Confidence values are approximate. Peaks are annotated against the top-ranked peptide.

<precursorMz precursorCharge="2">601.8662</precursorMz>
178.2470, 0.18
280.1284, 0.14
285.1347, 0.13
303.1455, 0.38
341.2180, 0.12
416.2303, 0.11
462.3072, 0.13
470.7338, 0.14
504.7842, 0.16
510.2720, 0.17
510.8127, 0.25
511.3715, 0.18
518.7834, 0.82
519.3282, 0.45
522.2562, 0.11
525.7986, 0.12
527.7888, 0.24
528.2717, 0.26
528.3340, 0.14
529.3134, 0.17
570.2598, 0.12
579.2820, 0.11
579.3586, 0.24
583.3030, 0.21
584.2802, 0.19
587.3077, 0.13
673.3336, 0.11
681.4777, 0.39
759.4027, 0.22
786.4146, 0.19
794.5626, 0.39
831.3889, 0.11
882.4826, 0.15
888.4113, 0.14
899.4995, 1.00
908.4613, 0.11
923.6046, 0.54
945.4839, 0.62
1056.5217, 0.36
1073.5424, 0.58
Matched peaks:
| m/z | ion |
|---|---|
| 280.1284 | y2 |
| 462.3072 | b8(2+) |
| 510.8127 | b9-NH3(2+) |
| 511.3715 | b4 |
| 519.3282 | b9(2+) |
| 522.2562 | y4 |
| 681.4777 | b6 |
| 794.5626 | b7 |
| 923.6046 | b8 |
Putative peptide: KRILGLLENF, probability 99%
Modified residues: none
Monoisotopic mass: 1201.7183 Da
Matched intensity: 25%
Protein match: Beta-catenin-like protein 1 (CTNNBL1, Q8WYA6)
Protein positions: 554-563
Organism: Homo sapiens
Measured neutral mass: 1201.718 Da
Order taken from the database: K1-L4, G5-L6
Probable co-eluting peptide: KQWTEILHF, 2+, precursor 601.32. Ions: y2 303.1455, y3 416.2303, y4 529.3134, b5 673.3336, y6 759.4027, b6 786.4146, b7 899.4995, y7 945.4839, y8 1073.5424

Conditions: The sample is from Homo sapiens. The sample: material: CD34-enriched hematopoietic progenitor cells from mobilized blood; clinical group: benign (no hematological malignancy); extract: HLA class I peptides (W6/32 immunoaffinity); method: nano-LC-MS/MS, Orbitrap Fusion Lumos, CID, positive. Note that the peptides were measured with no protease digestion. Fragmented by CID.